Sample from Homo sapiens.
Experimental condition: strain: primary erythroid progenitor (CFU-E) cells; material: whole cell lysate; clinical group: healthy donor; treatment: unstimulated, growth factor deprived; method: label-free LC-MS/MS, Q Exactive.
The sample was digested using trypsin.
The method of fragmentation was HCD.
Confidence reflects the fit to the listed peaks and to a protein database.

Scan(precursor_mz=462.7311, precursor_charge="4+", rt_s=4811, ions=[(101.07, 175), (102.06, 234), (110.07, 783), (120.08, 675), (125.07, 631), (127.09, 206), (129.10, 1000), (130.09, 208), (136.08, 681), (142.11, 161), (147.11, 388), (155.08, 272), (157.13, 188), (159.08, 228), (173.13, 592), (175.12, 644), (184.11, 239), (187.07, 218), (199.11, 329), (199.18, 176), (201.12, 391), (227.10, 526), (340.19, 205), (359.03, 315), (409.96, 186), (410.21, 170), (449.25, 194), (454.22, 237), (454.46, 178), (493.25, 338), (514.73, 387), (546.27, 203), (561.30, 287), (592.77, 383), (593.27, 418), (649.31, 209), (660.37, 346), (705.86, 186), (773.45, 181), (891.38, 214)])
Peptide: NPPELIGVHC(cam)THGFNR
Certainty: 99%
Mods: carbamidomethylation on C10 | Elemental formula: C80H122N26O23S | Cleavages seen: 8 of 15 | Organism: Homo sapiens | Neutral mass: 1846.895 Da | Order not shown by the fragments: N1-P2, P3-E4, G7-V8, C10-H12, G13-N15
Peaks accounted for: y1 (175.12) | y4 (493.25) | y7 (891.38) | y8^2+ (514.73) | y10^2+ (592.77) | y11^2+ (649.31) | y12^2+ (705.86) | y14^3+ (546.27) | y14^4+ (409.96) | a2 (184.11) | internal-PEL (340.19) | Imm-E (102.06) | Imm-H (110.07) | Imm-F (120.08) | y14^4+ isotope (410.21) | y10^2+ isotope (593.27)